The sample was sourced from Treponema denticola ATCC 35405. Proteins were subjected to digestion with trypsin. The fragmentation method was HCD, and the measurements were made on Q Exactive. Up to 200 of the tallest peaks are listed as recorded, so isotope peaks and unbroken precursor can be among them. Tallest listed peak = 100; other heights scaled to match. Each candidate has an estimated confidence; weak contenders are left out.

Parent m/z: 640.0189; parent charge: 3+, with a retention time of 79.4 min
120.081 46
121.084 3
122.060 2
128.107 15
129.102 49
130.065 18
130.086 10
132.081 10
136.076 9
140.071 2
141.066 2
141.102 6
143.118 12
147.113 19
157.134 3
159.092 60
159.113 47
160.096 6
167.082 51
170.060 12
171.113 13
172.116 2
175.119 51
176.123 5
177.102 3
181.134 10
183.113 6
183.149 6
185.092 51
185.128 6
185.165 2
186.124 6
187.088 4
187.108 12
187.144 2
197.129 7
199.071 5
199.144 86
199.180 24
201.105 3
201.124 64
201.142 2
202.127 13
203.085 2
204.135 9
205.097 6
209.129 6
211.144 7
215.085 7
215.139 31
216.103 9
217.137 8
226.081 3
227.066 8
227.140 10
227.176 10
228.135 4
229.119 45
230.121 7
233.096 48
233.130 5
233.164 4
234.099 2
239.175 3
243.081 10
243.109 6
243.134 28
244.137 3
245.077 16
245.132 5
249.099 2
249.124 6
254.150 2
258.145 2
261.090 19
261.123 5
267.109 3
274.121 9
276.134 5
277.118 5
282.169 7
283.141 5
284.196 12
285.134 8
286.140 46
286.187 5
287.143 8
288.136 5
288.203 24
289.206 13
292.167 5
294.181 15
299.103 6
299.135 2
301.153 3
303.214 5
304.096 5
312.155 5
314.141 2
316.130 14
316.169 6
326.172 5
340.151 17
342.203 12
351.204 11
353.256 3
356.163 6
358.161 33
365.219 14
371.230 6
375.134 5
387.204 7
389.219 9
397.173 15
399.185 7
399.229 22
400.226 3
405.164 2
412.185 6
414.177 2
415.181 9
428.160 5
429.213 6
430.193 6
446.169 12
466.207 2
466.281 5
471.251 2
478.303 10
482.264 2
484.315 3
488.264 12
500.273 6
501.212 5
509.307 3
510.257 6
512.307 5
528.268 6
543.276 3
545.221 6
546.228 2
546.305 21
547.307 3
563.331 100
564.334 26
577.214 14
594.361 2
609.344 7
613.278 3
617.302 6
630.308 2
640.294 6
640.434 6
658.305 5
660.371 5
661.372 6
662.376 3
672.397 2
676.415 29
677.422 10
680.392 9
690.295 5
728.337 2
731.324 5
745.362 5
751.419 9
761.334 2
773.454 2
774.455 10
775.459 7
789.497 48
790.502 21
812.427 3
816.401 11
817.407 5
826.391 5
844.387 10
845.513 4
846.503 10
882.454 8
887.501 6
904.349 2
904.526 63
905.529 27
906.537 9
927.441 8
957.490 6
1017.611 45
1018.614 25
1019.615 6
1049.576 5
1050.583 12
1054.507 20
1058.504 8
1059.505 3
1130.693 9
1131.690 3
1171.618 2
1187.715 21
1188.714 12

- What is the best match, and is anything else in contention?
  * EMLEDLGLIDLLPYKR (0.99)

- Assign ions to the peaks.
  136.076 = Y immonium | 175.119 = y1 | 176.123 = y1 M+1 | 233.096 = a2 | 234.099 = a2 M+1 | 243.081 = b2-H2O | 261.090 = b2 | 282.169 = y4++ | 284.196 = int. LGL | 286.140 = int. DLG | 286.187 = y2-NH3 | 287.143 = int. DLG M+1 | 303.214 = y2 | 340.151 = int. LED-H2O | 342.203 = int. LID | 356.163 = b3-H2O | 358.161 = int. LED | 389.219 = int. PYK | 415.181 = int. EDLG | 466.281 = y3 | 509.307 = y8++ | 546.305 = y4-NH3 | 547.307 = y4-NH3 M+1 | 563.331 = y4 | 564.334 = y4 M+1 | 594.361 = y10++ | 676.415 = y5 | 677.422 = y5 M+1 | 731.324 = b6 | 789.497 = y6 | 790.502 = y6 M+1 | 887.501 = y7-NH3 | 904.526 = y7 | 905.529 = y7 M+1 | 906.537 = y7 M+2 | 1017.611 = y8 | 1018.614 = y8 M+1 | 1019.615 = y8 M+2 | 1130.693 = y9 | 1131.690 = y9 M+1 | 1187.715 = y10 | 1188.714 = y10 M+1